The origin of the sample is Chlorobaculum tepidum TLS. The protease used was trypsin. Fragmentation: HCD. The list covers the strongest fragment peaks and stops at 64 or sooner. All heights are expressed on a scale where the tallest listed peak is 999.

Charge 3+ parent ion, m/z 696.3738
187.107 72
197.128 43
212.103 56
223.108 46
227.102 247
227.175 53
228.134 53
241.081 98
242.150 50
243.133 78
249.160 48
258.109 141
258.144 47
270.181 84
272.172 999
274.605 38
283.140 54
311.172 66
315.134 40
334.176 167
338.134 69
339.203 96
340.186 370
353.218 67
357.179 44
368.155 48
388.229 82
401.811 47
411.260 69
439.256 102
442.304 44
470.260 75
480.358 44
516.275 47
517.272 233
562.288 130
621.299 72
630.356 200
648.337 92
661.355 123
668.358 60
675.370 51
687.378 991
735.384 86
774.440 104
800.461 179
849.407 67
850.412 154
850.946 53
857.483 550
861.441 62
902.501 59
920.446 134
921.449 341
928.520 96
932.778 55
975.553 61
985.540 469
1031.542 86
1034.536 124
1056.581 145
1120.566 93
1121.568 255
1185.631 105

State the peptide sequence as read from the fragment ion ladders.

The precursor appears at m/z 696.3738 with charge 3+; its neutral mass is 2086.100 Da.

Here is the y series, read from the C-terminus and starting from water plus a proton (19.018):
y 388.229: +369.211 = unidentified residues
y 517.272: +129.043 = E
y 630.356: +113.084 = L/I
y 687.378: +57.022 = G
y 800.461: +113.083 = L/I
y 857.483: +57.022 = G
y 928.520: +71.037 = A
y 985.540: +57.020 = G
y 1056.581: +71.041 = A
y 1185.631: +129.050 = E
From the last y ion up to MH+: 901.48 = unidentified residues

Reading from the N-terminal end, the b series starts at a proton (1.007):
b 334.176: +333.169 = unidentified residues
b 562.288: +228.112 = tentatively D + L/I, or E + V, or M + P, order unknown
b 661.355: +99.067 = V
b 774.440: +113.085 = L/I
b 902.501: +128.061 = Q
b 1031.542: +129.041 = E

Combined: (333.169 Da)(228.112 Da)VLQEAGAGLGLE(369.211 Da). These steps give only the mass of each gap. Leu and Ile weigh the same, so both are written L.

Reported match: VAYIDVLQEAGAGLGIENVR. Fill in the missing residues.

333.169: VAY, 333.169 by calculation
228.112: ID, 228.111 by calculation
369.211: NVR, 369.212 by calculation
The whole peptide comes to 2086.106 Da, against 2086.100 measured.

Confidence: 0.99
Peaks accounted for:
- y6, 687.378
- y8, 857.483
- y10, 985.540
- y4, 517.272
- y5, 630.356
- y7, 800.461
- b3, 334.176
- y11, 1056.581
- internal QE, 258.109
- b5, 562.288
- b6, 661.355
- y12, 1185.631
- b7, 774.440
- y9, 928.520
- y13-18^2, 648.337
- b9, 1031.542
- y3, 388.229
- internal IE, 243.133
- internal VLQE, 470.260
- b8, 902.501
- internal GLG, 228.134
- internal LQ, 242.150
- internal IEN, 357.179
Likely co-fragmented peptide: GLVSLADIFSDPR (2+, m/z 695.37): b3 270.181, y2 272.172, y5 621.299, y7 849.407, y8 920.446, y10 1120.566